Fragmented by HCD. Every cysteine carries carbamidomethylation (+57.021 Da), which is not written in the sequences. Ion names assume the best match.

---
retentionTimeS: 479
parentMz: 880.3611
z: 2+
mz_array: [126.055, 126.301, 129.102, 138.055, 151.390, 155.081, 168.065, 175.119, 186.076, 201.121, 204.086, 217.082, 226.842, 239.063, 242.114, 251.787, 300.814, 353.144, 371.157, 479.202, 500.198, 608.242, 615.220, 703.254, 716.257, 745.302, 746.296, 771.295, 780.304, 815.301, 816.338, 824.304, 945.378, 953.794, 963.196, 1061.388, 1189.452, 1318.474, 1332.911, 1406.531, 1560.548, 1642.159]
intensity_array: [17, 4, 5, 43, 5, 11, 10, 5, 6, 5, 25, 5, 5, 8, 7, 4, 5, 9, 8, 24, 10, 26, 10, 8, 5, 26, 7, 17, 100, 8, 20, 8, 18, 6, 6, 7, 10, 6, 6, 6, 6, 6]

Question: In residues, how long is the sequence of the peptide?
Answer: It contains 16 residues.

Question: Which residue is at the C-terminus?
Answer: Residue: arginine (R).

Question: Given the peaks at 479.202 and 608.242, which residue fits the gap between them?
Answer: They sit 129.040 apart, and that matches glutamate (E) (residue mass 129.043).

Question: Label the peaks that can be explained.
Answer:
175.119,y1 +R
479.202,y4 +GCS
608.242,y5 +E
745.302,y6 +H
816.338,y7 +A
945.378,y8 +E
1189.452,y10 +ED
1318.474,y11 +E
703.254,y12^2 +S
780.304,y14^2 +PG
201.121,b2 +LS
771.295,y14-H2O^2
815.301,y15-NH3^2
155.081,int. PG
217.082,int. SE
242.114,int. SPG
371.157,int. PGSE
500.198,int. PGSEE
615.220,int. PGSEED

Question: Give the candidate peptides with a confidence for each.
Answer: LSPGSEEDEAHEGCSR (prob. 99%)